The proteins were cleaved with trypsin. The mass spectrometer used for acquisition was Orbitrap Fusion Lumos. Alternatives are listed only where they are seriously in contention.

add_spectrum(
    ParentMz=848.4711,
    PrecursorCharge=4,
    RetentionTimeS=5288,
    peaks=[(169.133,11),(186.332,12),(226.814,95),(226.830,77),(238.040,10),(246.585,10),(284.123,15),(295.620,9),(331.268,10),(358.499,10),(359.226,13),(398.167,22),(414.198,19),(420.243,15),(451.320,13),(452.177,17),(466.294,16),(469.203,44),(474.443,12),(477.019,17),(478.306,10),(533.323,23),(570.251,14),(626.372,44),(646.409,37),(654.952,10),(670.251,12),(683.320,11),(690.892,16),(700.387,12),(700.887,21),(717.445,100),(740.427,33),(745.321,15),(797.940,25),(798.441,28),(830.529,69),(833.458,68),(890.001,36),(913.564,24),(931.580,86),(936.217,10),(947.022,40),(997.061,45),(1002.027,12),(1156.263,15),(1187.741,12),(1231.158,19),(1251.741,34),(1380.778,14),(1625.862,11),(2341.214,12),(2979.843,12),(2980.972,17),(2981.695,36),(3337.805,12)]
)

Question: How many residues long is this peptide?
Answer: Number of residues: 26.

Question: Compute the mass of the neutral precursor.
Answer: Taking the proton mass 1.00728 off the m/z and then multiplying by 4 gives 3389.855 Da.

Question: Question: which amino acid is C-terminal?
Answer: Arginine (R)

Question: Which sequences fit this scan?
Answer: [TMTpro]-DLLAITPGENAVNIADVEPASELFK[TMTpro]R
ID confidence: 99%

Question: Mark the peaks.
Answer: 1251.741 y8, 626.372 y8++, 1380.778 y9, 690.892 y9++, 740.427 y10++, 797.940 y11++, 833.458 y12++, 890.001 y13++, 947.022 y14++, 420.243 b1, 533.323 b2, 646.409 b3, 717.445 b4, 830.529 b5, 931.580 b6, 913.564 b6-H2O, 284.123 internal PGE, 398.167 internal PGEN, 414.198 internal ENAV, 469.203 internal PGENA, 798.441 y11++ 13C

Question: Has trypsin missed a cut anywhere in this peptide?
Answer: Yes, 1; the enzyme did not cut after K25.

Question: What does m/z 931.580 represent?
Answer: m/z 931.580, ion b6, the first 6 residues (DLLAIT), charge 1+.